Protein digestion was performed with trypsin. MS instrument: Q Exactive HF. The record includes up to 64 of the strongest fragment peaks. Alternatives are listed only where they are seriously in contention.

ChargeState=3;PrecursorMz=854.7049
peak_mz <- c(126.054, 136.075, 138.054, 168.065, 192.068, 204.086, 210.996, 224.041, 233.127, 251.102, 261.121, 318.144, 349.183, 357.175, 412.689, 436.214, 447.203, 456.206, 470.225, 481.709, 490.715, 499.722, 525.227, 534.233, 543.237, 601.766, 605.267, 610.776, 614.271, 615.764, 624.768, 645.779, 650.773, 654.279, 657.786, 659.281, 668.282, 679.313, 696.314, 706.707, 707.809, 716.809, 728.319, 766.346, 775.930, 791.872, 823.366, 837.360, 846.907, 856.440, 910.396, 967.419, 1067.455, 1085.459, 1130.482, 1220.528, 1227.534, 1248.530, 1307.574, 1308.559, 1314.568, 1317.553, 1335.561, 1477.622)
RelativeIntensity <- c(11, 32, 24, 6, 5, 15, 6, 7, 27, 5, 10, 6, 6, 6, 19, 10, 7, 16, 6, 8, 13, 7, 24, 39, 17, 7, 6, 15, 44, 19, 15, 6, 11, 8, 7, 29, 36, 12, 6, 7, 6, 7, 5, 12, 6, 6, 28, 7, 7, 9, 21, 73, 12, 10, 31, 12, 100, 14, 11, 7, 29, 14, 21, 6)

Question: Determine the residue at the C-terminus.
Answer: Arginine (R).

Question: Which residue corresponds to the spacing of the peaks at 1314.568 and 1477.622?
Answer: Here the gap is 163.054, a match for tyrosine (Y) with its residue mass of 163.063.

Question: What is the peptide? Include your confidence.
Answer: GRHGSGSGQSSSYSPYGSGSGWSSSR, firm

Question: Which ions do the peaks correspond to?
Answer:
y3: 349.183
y4: 436.214
y6: 679.313
y7: 766.346
y8: 823.366
y9: 910.396
y10: 967.419
y11: 1130.482
y12: 1227.534
y12(2+): 614.271
y13: 1314.568
y13(2+): 657.786
y14: 1477.622
b8: 696.314
b9(2+): 412.689
b10(2+): 456.206
b11(2+): 499.722
b12: 1085.459
b12(2+): 543.237
b13: 1248.530
b13(2+): 624.768
b14: 1335.561
b14(2+): 668.282
b15(2+): 716.809
y5-NH3: 605.267
b10-H2O(2+): 447.203
b11-H2O(2+): 490.715
b12-H2O: 1067.455
b12-H2O(2+): 534.233
b13-H2O(2+): 615.764
b14-H2O: 1317.553
b14-H2O(2+): 659.281
b15-H2O(2+): 707.809
a13: 1220.528
a14: 1307.574
internal-PY-CO: 233.127
internal-SY: 251.102
internal-PY: 261.121
internal-PYG: 318.144
immonium Y: 136.075

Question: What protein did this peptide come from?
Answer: Hornerin (HRNR, Q86YZ3, Homo sapiens), residues 1482 to 1507.

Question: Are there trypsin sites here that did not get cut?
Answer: The enzyme failed to cut after R2, giving a count of 1.